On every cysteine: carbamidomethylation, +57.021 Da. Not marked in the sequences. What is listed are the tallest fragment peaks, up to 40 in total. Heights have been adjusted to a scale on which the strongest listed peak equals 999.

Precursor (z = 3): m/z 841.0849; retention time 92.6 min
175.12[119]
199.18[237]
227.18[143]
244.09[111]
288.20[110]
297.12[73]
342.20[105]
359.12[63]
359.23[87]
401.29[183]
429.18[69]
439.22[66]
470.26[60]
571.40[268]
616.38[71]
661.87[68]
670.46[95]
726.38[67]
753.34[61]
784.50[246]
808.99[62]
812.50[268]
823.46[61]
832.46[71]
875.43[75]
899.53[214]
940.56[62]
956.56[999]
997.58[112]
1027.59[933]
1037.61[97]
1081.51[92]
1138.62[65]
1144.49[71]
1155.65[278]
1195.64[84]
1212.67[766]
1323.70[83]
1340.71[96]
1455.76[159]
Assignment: GADM[Oxidation]VFVTAGEGGGTGTGGAPVVASIAR
ID confidence: strong, 90%
Formula: C106H173N31O38S
Precursor error: +2.0 ppm
Share of listed intensity explained: 16%
Backbone bonds with an ion: 7 of 27
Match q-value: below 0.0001
Precursor neutral mass: 2520.233 Da
Stretches of unproven order: G1-D3, M4-T15, G16-T17, G19-A20, P21-V22, V23-A27
Ion assignments: 175.12 = y1, 616.38 = y6, 812.50 = y8, 940.56 = y10, 997.58 = y11, 1155.65 = y13, 244.09 = b3, 1138.62 = y13-NH3
Apparently also in the isolation window: LLDQGQAGDNVGLLLR, 2+, precursor 841.47. Ions: 227.18 = b2, 288.20 = y2, 342.20 = b3, 401.29 = y3, 470.26 = b4, 571.40 = y5, 670.46 = y6, 726.38 = b7, 784.50 = y7, 899.53 = y8, 956.56 = y9, 1027.59 = y10, 1212.67 = y12, 1455.76 = y14

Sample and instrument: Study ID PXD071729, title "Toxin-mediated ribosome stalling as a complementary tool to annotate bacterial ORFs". The sample derives from Mycobacterium tuberculosis H37Rv. Enzyme: trypsin. The peptides were measured on Orbitrap Eclipse.